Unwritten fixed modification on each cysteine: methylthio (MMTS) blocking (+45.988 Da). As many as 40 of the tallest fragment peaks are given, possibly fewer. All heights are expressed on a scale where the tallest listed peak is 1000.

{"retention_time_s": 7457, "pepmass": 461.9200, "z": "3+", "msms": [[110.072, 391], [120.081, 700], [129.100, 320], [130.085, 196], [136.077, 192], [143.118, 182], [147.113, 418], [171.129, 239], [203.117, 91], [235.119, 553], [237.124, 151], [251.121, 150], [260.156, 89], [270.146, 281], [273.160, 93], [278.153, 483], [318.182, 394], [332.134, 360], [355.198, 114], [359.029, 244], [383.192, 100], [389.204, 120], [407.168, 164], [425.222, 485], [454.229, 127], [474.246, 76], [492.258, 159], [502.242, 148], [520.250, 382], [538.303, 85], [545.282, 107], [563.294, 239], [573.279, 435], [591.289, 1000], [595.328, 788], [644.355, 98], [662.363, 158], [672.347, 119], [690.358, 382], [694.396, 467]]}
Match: HPDGLAVVGIFMK - 99%
Modifications: none
Elemental formula: C64H102N16O16S
Calculated monoisotopic mass: 1382.7380 Da
Precursor mass error: +0.1 ppm
Bond coverage: 10 of 12
Neutral mass: 1382.738 Da
Residues the ladder does not order: H1-P2, D3-G4
Explained peaks:
591.289	b_6
595.328	y_5
120.081	Imm-F
235.119	b_2
425.222	y_3
278.153	y_2
694.396	y_6
573.279	b_6-H2O
147.113	y_1
318.182	internal GIF
110.072	Imm-H
690.358	b_7
520.250	b_5
332.134	b_3-H2O
563.294	a_6
130.085	y_1-NH3
407.168	b_4
492.258	a_5
662.363	a_7
502.242	b_5-H2O
454.229	internal PDGLA
672.347	b_7-H2O
383.192	internal PDGL
538.303	y_4

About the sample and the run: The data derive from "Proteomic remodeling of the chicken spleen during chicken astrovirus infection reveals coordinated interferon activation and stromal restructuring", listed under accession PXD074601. Material from Gallus gallus was analysed. Experimental condition: strain: specific-pathogen-free White Leghorn; material: spleen; time: 4 days post-infection. Cleavage enzyme: trypsin. These spectra were measured on Q Exactive.